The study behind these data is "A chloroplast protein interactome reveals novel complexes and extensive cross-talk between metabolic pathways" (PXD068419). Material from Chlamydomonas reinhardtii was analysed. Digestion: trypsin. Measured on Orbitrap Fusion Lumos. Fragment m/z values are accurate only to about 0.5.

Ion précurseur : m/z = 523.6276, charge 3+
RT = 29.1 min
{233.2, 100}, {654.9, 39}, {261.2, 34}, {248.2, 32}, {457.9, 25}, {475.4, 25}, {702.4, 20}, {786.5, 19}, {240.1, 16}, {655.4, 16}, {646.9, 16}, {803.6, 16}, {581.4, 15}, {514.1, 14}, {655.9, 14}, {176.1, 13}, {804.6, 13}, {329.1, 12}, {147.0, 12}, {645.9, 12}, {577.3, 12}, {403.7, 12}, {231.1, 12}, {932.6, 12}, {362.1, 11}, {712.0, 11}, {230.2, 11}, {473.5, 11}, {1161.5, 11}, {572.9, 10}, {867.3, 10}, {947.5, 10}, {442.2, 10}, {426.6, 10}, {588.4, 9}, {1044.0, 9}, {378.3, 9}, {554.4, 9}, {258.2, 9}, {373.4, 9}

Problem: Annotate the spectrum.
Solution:
  147.0 y1 +K
  248.2 y2 +T
  362.1 y3 +N
  475.4 y4 +L
  588.4 y5 +L
  702.4 y6 +N
  803.6 y7 +T
  581.4 y10++ +TEK
  654.9 y11++ +F
  261.2 b2 +FL
  867.3 b7
  230.2 y2-H2O
  231.1 y2-NH3
  786.5 y7-NH3
  645.9 y11-H2O++
  233.2 a2

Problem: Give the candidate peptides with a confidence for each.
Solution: FLFTEKTNLLNTK (secure)